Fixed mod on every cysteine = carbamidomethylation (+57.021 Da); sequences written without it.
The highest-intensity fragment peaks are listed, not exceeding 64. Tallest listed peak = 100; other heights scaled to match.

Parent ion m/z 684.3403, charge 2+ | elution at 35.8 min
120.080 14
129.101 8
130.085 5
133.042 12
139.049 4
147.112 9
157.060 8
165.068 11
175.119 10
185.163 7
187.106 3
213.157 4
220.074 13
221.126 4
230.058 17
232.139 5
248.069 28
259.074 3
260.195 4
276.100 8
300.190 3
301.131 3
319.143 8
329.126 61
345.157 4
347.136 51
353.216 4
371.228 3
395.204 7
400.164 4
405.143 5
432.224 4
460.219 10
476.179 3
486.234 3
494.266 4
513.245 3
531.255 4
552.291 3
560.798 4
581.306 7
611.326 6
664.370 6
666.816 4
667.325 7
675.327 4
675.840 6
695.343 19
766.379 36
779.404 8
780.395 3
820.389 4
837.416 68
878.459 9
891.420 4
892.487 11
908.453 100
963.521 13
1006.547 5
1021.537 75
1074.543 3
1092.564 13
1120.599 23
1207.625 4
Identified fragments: 175.119 is y1 +R; 232.139 is y2 +G; 395.204 is y3 +Y; 494.266 is y4 +V; 581.306 is y5 +S; 695.343 is y6 +N; 766.379 is y7 +A; 837.416 is y8 +A; 908.453 is y9 +A; 1021.537 is y10 +L; 1120.599 is y11 +V; 1207.625 is y12 +S; 248.069 is b2 +CS; 347.136 is b3 +V; 460.219 is b4 +L; 531.255 is b5 +A; 820.389 is y8-NH3; 891.420 is y9-NH3; 552.291 is y11-NH3++; 230.058 is b2-H2O; 329.126 is b3-H2O; 513.245 is b5-H2O; 133.042 is a1; 220.074 is a2; 319.143 is a3; 432.224 is a4; 675.327 is precursor-H2O++; 185.163 is int. VL-CO; 187.106 is int. SV; 213.157 is int. VL; 300.190 is int. SVL; 371.228 is int. SVLA
Match: CSVLAAANSVYGR (99%)
Formula: C57H94N18O19S
Theoretical neutral mass: 1366.6663 Da
Error: -0.2 ppm
Intensity explained: 75%
Bond coverage: 12 of 12
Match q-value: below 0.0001
From protein: DNA replication licensing factor mcm-5 (mcm-5, Q21902)
Species: Caenorhabditis elegans
Order not fixed by the main ion series: none

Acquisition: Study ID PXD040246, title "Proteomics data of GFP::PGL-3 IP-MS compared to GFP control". The sample was sourced from Caenorhabditis elegans. Recorded for this sample: material: embryos; treatment: heat stress (26 °C); extract: GFP-Trap immunoprecipitation. Enzyme: trypsin. Precursors were fragmented using HCD; instrument: Orbitrap Exploris 480.